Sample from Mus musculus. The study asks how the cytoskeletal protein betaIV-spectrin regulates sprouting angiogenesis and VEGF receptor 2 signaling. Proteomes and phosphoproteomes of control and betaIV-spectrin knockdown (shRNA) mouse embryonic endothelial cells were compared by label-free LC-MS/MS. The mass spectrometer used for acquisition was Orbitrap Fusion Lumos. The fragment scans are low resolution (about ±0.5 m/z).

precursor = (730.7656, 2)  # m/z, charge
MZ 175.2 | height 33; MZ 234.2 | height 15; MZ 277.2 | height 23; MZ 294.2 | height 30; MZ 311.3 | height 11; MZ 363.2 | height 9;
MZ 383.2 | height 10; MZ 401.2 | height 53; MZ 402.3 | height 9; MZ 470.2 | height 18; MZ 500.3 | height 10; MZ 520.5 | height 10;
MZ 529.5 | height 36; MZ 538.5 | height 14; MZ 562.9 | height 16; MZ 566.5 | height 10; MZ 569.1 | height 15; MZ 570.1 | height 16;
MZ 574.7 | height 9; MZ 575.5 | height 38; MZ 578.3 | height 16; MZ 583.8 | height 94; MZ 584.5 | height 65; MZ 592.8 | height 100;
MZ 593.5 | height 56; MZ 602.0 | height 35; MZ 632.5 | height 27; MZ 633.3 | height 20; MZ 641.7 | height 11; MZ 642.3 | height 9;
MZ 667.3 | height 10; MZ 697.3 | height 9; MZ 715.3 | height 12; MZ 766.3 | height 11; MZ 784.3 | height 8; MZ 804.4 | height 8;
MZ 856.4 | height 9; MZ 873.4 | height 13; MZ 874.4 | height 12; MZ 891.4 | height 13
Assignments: 175.2 = y1; 401.2 = y3; 584.5 = y8++; 294.2 = b2; 470.2 = y4-H3PO4; 277.2 = b2-NH3; 363.2 = b3-H3PO4; 500.3 = b4-H3PO4; 667.3 = b5-H3PO4; 402.3 = y3 iso1
Best match: HRS[Phospho]HS[Phospho]KS[Phospho]PER (0.99)
Monoisotopic mass: 1459.5160 Da
Error: +0.4 ppm
Backbone bonds with an ion: 3 of 9
Protein match: Pre-mRNA-splicing factor 38A (Prpf38a, Q4FK66)
Residues: 290-299
Taxon: Mus musculus
Measured neutral mass: 1459.517 Da
Order not fixed by the main ion series: H1-R2, S3-S7, P8-E9